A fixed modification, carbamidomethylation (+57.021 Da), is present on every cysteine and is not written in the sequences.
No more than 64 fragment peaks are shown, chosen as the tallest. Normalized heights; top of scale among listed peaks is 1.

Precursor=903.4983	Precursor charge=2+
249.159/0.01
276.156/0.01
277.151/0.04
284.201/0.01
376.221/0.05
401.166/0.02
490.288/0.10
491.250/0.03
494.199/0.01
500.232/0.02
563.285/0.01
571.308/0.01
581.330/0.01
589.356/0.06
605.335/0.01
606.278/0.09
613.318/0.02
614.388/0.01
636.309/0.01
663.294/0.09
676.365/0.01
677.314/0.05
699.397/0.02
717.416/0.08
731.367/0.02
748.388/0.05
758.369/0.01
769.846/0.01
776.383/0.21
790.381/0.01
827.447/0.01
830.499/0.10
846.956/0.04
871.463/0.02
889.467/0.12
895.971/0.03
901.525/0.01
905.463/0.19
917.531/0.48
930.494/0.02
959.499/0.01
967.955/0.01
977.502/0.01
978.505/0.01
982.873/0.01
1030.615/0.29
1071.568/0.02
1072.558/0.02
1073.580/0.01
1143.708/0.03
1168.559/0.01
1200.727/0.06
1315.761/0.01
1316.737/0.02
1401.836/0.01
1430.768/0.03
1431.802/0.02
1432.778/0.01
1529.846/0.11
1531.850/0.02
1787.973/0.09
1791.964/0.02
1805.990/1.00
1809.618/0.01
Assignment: IYVDDGLISLQVK[hydroxyisobutyryl]EK (prob. 90%)
Molecular formula: C82H136N18O27
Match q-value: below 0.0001
Taxon: Mus musculus
Precursor neutral mass: 1804.982 Da
Residues the ladder does not order: E14-K15
Peak identities: 249.159: a2, 276.156: y2, 277.151: b2, 376.221: b3, 401.166: int DDGL, 490.288: y3, 491.250: b4, 571.308: int QVK[hydroxyisobutyryl]E, 589.356: y4, 606.278: b5, 663.294: b6, 699.397: y5-H2O, 717.416: y5, 748.388: a7, 758.369: b7-H2O, 776.383: b7, 830.499: y6, 846.956: y14²⁺, 871.463: b8-H2O, 889.467: b8, 917.531: y7, 1030.615: y8, 1071.568: b10-H2O, 1143.708: y9, 1200.727: y10, 1315.761: y11, 1430.768: y12, 1529.846: y13, 1805.990: p

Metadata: In terms of species, the sample is from Mus musculus. The sample: material: kidney. The peptides come from proteins digested with trypsin. Instrument = timsTOF Pro. Multiply charged fragments may be listed at their singly charged m/z, since the data were charge-deconvoluted.